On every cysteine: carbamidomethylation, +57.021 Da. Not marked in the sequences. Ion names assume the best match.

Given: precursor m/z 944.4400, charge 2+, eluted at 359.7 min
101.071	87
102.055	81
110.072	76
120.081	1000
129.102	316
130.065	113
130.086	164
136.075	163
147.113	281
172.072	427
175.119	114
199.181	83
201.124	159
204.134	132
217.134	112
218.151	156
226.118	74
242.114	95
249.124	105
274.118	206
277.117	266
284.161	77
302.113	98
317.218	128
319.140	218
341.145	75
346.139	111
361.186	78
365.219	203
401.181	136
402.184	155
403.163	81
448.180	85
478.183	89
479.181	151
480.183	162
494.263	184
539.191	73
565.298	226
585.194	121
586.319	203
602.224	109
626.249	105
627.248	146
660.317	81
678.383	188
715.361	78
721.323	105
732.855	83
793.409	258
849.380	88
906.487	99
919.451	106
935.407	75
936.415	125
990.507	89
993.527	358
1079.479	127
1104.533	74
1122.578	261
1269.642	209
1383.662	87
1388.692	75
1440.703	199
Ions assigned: y1 +K at 147.113, y2 +A at 218.151, y3 +F at 365.219, y4 +E at 494.263, y5 +A at 565.298, y6 +L at 678.383, y7 +D at 793.409, y8 +L at 906.487, y9 +S at 993.527, y10 +E at 1122.578, y11 +F at 1269.642, y12 +N at 1383.662, y13 +G at 1440.703, b2 +GN at 172.072, b3 +F at 319.140, b4 +E at 448.180, y1-H2O at 129.102, y1-NH3 at 130.086, y2-NH3 at 201.124, b3-NH3 at 302.113, b6-NH3 at 602.224, int(FE-CO) at 249.124, int(FE) at 277.117, Imm-E at 102.055, Imm-F at 120.081
Peptide matches:
- GNFEGNFESLDLAEFAK [0.99]
Theoretical neutral mass: 1886.8687 Da | Precursor mass error: -1.7 ppm | Order not fixed by the main ion series: G1-N2

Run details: This one is from Homo sapiens. Conditions of this sample: material: ejaculated spermatozoa. Fragmentation = HCD.